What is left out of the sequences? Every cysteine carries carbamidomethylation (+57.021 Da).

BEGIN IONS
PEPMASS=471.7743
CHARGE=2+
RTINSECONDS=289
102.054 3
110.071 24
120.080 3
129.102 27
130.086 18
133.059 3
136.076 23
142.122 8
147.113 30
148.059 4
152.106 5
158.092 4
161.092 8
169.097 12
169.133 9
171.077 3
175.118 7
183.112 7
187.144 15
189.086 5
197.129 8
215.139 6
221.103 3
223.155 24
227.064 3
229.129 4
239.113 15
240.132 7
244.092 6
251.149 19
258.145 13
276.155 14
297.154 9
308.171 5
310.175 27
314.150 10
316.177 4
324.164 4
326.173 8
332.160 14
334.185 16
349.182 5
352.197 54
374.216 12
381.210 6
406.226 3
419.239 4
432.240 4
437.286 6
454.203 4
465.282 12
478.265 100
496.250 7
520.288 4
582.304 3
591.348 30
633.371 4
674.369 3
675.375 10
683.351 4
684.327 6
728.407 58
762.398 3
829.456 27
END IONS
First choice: LTHIPAYK 99%
PTMs: none
Elemental formula: C45H71N11O11
Calculated mass: 941.5335 Da
Explained intensity: 73%
Cleavages seen: 7 of 7
Precursor neutral mass: 941.534 Da
Order taken from the database: none
Peaks accounted for: immonium H = 110.071; y1-H2O = 129.102; y1-NH3 = 130.086; immonium Y = 136.076; y1 = 147.113; PA internal = 169.097; a2 = 187.144; b2-H2O = 197.129; b2 = 215.139; TH-H2O internal = 221.103; HI-CO internal = 223.155; TH internal = 239.113; HI internal = 251.149; y2 = 310.175; PAY internal = 332.160; b3-H2O = 334.185; b3 = 352.197; y3 = 381.210; y7-H2O^2+ = 406.226; HIPA internal = 419.239; a4 = 437.286; b4 = 465.282; y4 = 478.265; y5 = 591.348; b6 = 633.371; y6 = 728.407; y7 = 829.456

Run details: The data also served to build spectral libraries for DIA and PRM assays of SARS-CoV-2 proteins. Enzyme: trypsin. Run on Orbitrap Fusion Lumos.